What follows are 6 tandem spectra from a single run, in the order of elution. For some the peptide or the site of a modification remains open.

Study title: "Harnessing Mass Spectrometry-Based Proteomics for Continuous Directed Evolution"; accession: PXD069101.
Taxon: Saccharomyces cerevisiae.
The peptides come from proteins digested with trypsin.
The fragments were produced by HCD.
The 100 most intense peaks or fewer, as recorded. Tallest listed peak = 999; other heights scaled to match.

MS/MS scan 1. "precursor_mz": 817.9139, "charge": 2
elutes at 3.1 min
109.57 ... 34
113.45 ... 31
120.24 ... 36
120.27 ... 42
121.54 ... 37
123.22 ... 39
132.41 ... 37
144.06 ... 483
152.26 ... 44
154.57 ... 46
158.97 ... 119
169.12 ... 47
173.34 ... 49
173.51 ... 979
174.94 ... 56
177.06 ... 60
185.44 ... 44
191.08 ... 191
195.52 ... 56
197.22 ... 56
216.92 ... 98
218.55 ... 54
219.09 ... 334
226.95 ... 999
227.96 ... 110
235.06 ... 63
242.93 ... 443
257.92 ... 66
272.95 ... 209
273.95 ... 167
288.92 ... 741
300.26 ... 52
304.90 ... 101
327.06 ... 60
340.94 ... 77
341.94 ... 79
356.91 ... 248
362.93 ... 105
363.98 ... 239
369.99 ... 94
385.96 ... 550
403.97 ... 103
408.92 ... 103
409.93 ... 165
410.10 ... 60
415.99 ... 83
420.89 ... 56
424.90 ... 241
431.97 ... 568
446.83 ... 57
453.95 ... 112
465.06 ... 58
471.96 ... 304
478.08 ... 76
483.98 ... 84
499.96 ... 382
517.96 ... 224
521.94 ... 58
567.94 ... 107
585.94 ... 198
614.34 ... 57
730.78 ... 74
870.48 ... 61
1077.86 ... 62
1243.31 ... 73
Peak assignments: none made
Best match: no reliable match

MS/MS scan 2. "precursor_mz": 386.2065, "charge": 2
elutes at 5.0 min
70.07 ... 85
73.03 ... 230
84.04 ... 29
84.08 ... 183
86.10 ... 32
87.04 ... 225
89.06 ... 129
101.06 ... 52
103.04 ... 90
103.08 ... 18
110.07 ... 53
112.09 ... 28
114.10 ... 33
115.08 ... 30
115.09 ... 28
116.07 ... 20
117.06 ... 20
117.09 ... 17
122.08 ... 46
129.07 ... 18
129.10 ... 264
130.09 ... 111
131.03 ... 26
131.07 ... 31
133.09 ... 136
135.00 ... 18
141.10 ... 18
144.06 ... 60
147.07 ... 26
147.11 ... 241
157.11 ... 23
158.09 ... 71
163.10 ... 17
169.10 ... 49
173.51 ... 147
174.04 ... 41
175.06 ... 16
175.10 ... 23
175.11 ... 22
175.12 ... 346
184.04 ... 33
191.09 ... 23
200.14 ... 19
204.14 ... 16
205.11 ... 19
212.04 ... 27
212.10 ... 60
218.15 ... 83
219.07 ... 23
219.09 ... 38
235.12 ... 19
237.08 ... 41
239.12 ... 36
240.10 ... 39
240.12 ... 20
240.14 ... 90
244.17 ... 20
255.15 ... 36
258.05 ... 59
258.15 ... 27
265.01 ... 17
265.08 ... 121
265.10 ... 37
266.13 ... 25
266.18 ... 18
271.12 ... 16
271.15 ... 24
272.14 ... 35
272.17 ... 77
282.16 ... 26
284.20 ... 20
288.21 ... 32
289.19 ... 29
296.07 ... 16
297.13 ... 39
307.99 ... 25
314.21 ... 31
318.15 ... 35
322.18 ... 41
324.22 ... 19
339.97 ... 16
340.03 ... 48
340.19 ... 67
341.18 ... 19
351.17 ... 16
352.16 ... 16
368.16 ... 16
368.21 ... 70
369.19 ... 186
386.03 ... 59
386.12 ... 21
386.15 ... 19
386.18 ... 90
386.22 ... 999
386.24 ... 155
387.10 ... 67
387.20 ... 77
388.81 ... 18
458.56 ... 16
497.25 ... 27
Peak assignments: none made
Best match: no reliable match

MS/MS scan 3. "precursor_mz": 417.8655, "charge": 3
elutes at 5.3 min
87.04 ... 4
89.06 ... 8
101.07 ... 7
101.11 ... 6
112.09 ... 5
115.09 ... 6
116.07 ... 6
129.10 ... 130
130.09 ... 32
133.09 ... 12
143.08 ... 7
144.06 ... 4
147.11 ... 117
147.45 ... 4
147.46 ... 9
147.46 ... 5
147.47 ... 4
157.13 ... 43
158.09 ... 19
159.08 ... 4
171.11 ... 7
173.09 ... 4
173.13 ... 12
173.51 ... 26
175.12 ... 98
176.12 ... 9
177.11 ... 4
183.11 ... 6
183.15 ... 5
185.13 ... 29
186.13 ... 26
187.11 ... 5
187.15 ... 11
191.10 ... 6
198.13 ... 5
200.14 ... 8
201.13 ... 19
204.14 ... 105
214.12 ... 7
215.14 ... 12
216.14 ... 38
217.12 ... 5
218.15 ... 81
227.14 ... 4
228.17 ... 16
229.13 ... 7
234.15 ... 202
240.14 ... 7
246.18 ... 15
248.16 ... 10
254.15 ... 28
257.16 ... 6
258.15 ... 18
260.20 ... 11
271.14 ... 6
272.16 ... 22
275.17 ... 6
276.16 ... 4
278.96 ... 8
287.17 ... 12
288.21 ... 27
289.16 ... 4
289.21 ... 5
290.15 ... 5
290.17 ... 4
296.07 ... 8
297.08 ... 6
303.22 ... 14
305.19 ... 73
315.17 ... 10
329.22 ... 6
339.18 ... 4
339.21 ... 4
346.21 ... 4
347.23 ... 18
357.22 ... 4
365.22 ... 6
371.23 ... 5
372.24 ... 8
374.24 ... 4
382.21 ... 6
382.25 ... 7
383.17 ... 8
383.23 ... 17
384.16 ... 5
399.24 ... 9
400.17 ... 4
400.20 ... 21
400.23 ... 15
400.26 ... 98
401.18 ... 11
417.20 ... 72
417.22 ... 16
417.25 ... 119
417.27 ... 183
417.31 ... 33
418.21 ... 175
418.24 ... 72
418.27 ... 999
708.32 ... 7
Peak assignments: none made
Best match: unidentified

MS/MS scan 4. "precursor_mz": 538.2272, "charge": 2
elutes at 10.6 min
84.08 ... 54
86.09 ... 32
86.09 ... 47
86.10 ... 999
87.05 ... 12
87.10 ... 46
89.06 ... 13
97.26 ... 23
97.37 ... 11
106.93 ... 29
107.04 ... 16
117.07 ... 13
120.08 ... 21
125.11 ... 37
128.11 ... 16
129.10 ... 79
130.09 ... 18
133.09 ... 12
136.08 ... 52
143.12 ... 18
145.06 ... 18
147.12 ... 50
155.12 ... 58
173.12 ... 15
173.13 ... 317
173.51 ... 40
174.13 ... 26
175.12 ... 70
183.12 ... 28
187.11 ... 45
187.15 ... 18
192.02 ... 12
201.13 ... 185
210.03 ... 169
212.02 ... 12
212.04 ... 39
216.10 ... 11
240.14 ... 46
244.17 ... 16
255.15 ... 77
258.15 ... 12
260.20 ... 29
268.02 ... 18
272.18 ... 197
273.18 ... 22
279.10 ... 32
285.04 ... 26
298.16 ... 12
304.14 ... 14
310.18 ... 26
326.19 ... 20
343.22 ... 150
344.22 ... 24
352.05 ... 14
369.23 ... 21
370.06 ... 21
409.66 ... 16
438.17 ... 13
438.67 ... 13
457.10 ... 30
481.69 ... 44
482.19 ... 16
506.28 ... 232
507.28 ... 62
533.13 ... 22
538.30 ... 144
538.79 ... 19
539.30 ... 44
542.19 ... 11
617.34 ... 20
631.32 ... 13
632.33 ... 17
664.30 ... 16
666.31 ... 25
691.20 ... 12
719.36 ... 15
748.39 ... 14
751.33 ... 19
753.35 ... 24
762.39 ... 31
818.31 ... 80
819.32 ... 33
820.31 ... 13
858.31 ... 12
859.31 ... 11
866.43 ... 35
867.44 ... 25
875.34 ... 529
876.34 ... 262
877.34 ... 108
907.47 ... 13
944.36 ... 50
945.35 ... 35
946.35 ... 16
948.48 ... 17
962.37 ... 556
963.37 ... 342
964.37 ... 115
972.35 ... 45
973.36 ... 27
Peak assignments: none made
Best match: unknown

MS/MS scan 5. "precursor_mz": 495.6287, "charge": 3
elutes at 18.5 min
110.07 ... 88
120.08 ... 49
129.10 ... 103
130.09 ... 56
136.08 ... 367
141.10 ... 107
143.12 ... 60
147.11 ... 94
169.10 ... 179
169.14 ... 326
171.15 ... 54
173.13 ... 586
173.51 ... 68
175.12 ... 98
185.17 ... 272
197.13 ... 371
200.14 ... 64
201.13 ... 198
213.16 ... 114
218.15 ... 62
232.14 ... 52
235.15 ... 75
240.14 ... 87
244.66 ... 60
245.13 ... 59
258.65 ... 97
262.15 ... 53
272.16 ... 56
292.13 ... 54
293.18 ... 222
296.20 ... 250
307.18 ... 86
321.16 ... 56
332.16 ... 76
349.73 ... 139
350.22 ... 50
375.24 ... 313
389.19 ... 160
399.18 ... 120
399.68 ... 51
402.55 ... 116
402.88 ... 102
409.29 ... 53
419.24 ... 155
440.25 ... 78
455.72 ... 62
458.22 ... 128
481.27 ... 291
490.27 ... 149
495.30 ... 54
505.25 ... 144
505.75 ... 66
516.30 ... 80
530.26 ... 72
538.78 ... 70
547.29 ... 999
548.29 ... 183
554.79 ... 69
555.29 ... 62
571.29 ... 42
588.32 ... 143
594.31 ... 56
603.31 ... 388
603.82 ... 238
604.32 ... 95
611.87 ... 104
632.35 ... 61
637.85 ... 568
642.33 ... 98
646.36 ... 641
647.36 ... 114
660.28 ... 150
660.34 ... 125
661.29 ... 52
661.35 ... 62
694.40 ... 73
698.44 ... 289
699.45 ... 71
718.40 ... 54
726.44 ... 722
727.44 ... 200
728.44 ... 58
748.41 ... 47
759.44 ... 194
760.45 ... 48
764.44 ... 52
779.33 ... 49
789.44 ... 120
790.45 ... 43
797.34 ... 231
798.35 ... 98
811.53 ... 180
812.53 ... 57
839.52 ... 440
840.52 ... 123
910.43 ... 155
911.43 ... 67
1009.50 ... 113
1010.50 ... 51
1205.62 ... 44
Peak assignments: none made
Best match: none found

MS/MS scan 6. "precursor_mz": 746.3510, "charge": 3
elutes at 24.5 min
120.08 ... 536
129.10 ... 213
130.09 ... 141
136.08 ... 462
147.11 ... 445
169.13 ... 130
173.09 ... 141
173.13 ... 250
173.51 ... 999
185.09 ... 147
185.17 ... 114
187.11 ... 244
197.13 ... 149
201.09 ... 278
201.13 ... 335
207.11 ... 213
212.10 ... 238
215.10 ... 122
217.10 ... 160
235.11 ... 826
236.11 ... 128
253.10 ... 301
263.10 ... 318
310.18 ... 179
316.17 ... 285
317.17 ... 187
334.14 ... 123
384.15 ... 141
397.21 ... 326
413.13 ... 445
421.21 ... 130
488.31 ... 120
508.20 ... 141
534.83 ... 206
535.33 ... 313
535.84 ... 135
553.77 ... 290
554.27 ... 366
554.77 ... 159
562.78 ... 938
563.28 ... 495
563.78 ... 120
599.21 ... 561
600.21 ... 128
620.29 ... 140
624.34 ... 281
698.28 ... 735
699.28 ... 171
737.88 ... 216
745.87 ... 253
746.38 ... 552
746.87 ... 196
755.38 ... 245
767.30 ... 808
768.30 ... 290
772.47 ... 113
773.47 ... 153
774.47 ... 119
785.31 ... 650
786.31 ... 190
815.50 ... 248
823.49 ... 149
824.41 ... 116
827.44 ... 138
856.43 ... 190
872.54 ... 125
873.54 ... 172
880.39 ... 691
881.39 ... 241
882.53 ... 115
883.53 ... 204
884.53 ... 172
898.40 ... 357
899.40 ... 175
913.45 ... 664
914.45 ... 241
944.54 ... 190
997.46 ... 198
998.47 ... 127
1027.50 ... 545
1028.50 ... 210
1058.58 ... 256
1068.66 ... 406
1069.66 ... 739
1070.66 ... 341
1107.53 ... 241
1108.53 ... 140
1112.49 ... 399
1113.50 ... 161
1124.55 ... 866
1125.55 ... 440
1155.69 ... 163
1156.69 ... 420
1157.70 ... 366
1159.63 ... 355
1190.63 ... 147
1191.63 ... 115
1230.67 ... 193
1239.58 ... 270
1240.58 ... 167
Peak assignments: none made
Best match: unknown